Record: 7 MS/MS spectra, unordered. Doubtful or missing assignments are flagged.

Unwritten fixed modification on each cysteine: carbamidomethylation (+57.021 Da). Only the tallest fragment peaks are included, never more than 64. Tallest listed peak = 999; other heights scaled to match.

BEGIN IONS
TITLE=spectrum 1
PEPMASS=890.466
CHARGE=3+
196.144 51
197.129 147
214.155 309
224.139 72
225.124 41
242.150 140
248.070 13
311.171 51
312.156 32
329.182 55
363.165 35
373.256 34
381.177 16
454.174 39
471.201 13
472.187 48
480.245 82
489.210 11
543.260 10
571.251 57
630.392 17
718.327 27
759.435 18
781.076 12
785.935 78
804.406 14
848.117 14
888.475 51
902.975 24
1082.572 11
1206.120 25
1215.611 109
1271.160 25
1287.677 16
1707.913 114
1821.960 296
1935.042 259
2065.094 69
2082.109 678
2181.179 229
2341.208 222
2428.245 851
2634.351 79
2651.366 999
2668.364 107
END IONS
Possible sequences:
#1 QLSCVFINHGLLRQDEEKEVVR, 0.99
Calculated mass: 2668.3755 Da
Protein: GMP synthase [glutamine-hydrolyzing] (guaA, A0A060HM86)
Protein's organism: Nitrososphaera viennensis
Observed mass: 2668.376 Da
Matched peaks:
214.16 → a2+
224.14 → b2-H2O+
225.12 → b2-NH3+
242.15 → b2+
248.07 → int(SC)
311.17 → b3-H2O+
312.16 → b3-NH3+
329.18 → b3+
373.26 → y3+
471.20 → b4-H2O+
472.19 → b4-NH3+
489.21 → b4+
571.25 → b5-NH3+
630.39 → y5+
718.33 → b6-NH3+
759.44 → y6+
781.08 → y19+++
785.94 → y13++
888.48 → y7+
902.98 → y15-NH3++
1082.57 → y18-NH3++
1206.12 → y20-NH3++
1271.16 → y21++
1707.91 → y14+
1821.96 → y15+
1935.04 → y16+
2065.09 → y17-NH3+
2082.11 → y17+
2181.18 → y18+
2341.21 → y19+
2428.25 → y20+

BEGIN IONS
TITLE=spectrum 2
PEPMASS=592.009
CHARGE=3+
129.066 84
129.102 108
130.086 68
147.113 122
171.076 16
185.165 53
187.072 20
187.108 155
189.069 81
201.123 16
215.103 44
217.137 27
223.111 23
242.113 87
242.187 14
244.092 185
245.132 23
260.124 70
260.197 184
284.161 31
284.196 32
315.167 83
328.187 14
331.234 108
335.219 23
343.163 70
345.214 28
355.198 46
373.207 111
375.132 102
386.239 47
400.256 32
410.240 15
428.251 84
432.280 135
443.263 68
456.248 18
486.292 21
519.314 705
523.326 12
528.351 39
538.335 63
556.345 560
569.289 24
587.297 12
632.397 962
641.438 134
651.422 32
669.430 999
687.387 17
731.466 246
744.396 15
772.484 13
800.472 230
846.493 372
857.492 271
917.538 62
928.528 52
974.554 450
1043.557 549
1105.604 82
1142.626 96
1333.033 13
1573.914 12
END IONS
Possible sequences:
#1 KGSLGLLMGADVISTALK, 0.99
Calculated mass: 1773.0070 Da
Protein: 2,3-bisphosphoglycerate-independent phosphoglycerate mutase (apgM, A0A060HI05)
Protein's organism: Nitrososphaera viennensis
Observed mass: 1773.005 Da
Matched peaks:
129.07 → int(GA)
129.10 → y1-H2O+
130.09 → y1-NH3+
147.11 → y1+
187.07 → int(AD)
187.11 → int(DV-CO)
189.07 → int(MG)
201.12 → int(SL)
215.10 → int(DV)
217.14 → int(LM-CO)
242.11 → int(STA-H2O)
242.19 → y2-H2O+
244.09 → int(GAD)
245.13 → int(LM)
260.12 → int(STA)
260.20 → y2+
284.20 → int(LGL)
315.17 → int(GSLG)
328.19 → int(DVI)
331.23 → y3+
335.22 → b7++
343.16 → int(GADV)
373.21 → int(ISTA)
375.13 → int(MGAD)
386.24 → b4+
432.28 → y4+
443.26 → b5+
519.31 → y5+
528.35 → a6+
538.34 → b6-H2O+
556.35 → b6+
632.40 → y6+
641.44 → a7+
651.42 → b7-H2O+
669.43 → b7+
731.47 → y7+
800.47 → b8+
846.49 → y8+
857.49 → b9+
917.54 → y9+
928.53 → b10+
974.55 → y10+
1043.56 → b11+
1142.63 → b12+

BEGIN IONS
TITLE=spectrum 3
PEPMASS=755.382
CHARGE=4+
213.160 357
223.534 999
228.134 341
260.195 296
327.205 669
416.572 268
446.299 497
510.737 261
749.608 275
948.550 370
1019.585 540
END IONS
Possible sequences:
#1 LVNLAAAEGHPSEVMDMSFANQFLSVLK, 0.60
Observed mass: 3017.499 Da
Matched peaks:
213.16 → b2+
228.13 → int(NL)
260.20 → y2+
327.21 → b3+
446.30 → y4+
948.55 → y8+
1019.59 → y9+

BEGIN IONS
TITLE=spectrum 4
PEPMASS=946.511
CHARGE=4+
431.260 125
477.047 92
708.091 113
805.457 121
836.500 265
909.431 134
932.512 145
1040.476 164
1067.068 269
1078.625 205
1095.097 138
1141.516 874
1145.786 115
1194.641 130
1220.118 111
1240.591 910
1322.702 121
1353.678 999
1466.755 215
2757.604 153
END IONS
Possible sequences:
#1 RLLPELNLEDEKLSPDVLNKLIVTMSDFENAVK, 0.90
Calculated mass: 3782.0176 Da
Protein: AAA family ATPase, CDC48 subfamily protein (cdc48-6, A0A060HU21)
Protein's organism: Nitrososphaera viennensis
Observed mass: 3782.015 Da
Matched peaks:
431.26 → y4+
836.50 → b7+
909.43 → y8+
1040.48 → y9+
1067.07 → y19++
1078.63 → b9+
1095.10 → b19++
1141.52 → y10+
1240.59 → y11+
1322.70 → b11+
1353.68 → y12+
1466.76 → y13+

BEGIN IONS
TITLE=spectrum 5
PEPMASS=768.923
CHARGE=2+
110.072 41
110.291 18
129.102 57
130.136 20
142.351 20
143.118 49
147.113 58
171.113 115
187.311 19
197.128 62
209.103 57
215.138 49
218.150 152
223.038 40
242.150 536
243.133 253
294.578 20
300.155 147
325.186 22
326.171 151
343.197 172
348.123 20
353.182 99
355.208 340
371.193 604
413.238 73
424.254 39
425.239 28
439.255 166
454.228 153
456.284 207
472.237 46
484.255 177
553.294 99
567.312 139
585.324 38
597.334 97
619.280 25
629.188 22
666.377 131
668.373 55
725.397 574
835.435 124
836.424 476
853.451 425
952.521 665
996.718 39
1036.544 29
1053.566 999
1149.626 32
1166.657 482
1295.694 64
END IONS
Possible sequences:
#1 AGLELTVQGALEHAK, 0.99
Calculated mass: 1535.8308 Da
Protein: 2-oxoacid oxidoreductase (ferredoxin) (NVIE_029480, A0A060HUY1)
Protein's organism: Nitrososphaera viennensis
Observed mass: 1535.831 Da
Matched peaks:
110.07 → immonium H
129.10 → y1-H2O+
143.12 → int(GL-CO)
147.11 → y1+
171.11 → int(GL)
197.13 → int(LT-H2O)
209.10 → int(HA)
215.14 → int(LT)
218.15 → y2+
242.15 → b3+
243.13 → int(LE)
300.16 → int(GLE)
343.20 → a4+
353.18 → b4-H2O+
355.21 → y3+
371.19 → b4+
413.24 → int(GLEL)
484.26 → y4+
567.31 → b6-H2O+
585.32 → b6+
597.33 → y5+
666.38 → b7-H2O+
668.37 → y6+
725.40 → y7+
835.44 → y8-H2O+
836.42 → y8-NH3+
853.45 → y8+
952.52 → y9+
1036.54 → y10-NH3+
1053.57 → y10+
1149.63 → y11-NH3+
1166.66 → y11+
1295.69 → y12+

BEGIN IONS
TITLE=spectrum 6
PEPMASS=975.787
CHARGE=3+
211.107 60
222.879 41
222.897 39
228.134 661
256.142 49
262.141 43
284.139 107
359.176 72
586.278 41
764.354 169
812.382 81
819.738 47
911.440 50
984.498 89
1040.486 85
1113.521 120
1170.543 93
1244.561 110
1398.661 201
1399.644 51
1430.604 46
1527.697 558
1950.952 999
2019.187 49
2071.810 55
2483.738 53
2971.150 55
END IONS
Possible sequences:
#1 VQMPEKNVEDVEPWMEFCSSLKDK, 0.90
Calculated mass: 2924.3395 Da
Protein: Putative DNA repair helicase XPD (xpd, A0A060HGS1)
Protein's organism: Nitrososphaera viennensis
Observed mass: 2924.339 Da
Matched peaks:
211.11 → b2-NH3+
228.13 → b2+
256.14 → int(PW-CO)
262.14 → y2+
284.14 → int(PW)
359.18 → b3+
764.35 → y12++
984.50 → y8+
1113.52 → y9+
1170.54 → b10+
1244.56 → y10+
1398.66 → b12+
1527.70 → y12+

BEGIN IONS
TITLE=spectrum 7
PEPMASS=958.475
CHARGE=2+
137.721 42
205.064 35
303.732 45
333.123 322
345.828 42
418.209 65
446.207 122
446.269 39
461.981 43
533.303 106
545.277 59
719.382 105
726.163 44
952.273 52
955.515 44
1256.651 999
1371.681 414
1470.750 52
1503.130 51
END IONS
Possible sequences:
#1 M(ox)GQLVDPFGHVWSVATR, 0.99
Calculated mass: 1914.9411 Da
Protein: Putative glyoxalase/bleomycin resistance protein/dioxygenase (NVIE_025150, A0A060HJQ9)
Protein's organism: Nitrososphaera viennensis
Observed mass: 1914.935 Da
Matched peaks:
205.06 → b2+
333.12 → b3+
418.21 → a4+
446.21 → b4+
446.27 → y4+
533.30 → y5+
545.28 → b5+
719.38 → y6+
955.52 → y8+
1256.65 → y11+
1371.68 → y12+
1470.75 → y13+

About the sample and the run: Derived from Nitrososphaera viennensis EN76. The digest was prepared with trypsin. The data come from Q Exactive Plus. Peaks come from MaxQuant's processed lists, in which most multiply charged fragments are given as 1+.